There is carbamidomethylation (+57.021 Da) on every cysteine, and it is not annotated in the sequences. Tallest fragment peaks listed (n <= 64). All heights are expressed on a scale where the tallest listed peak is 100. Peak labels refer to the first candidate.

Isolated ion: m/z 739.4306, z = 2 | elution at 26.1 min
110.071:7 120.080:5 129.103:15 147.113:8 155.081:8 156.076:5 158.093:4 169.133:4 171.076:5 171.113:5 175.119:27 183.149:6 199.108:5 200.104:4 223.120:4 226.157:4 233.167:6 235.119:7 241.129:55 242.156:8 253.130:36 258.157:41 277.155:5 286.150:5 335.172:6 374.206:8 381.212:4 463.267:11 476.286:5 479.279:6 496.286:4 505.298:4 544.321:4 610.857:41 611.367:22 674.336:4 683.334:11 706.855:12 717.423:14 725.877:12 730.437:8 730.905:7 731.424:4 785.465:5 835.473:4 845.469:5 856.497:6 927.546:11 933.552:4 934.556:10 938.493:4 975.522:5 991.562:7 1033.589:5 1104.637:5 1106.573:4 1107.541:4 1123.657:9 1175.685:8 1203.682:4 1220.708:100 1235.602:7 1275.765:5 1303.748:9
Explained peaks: 175.119: y1 +R; 544.321: y5; 785.465: y8 +AAV; 856.497: y9 +A; 927.546: y10 +A; 1123.657: y12 +PV; 1220.708: y13 +P; 610.857: y13²⁺; 258.157: b2 +TR; 835.473: b9; 934.556: b10 +V; 991.562: b11 +G; 496.286: b11²⁺; 1104.637: b12 +L; 1175.685: b13 +A; 1303.748: b14 +Q; 158.093: y1-NH3; 286.150: y2-NH3; 505.298: y11-NH3²⁺; 1203.682: y13-NH3; 241.129: b2-NH3; 374.206: b8-NH3²⁺; 730.437: precursor-H2O²⁺; 171.113: int. VA; 200.104: int. AQ
Candidate: TRPPVAAAAVGLAQR
Est. probability: 0.99
Modifications: none; Molecular formula: C64H112N22O18; Calculated mass: 1476.8525 Da; Share of listed intensity explained: 56%; Backbone bonds with an ion: 11 of 14; Source protein: Medium-chain specific acyl-CoA dehydrogenase, mitochondrial (ACADM, Q3SZB4); Position in protein: 280-294; Protein's organism: Bos taurus; Order not shown by the fragments: T1-R2, P4-V5

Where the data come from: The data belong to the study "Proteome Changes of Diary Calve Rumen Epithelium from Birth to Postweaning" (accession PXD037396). This one is from Bos taurus. Cleaved with trypsin. Note that the data were acquired on Q Exactive HF with HCD fragmentation.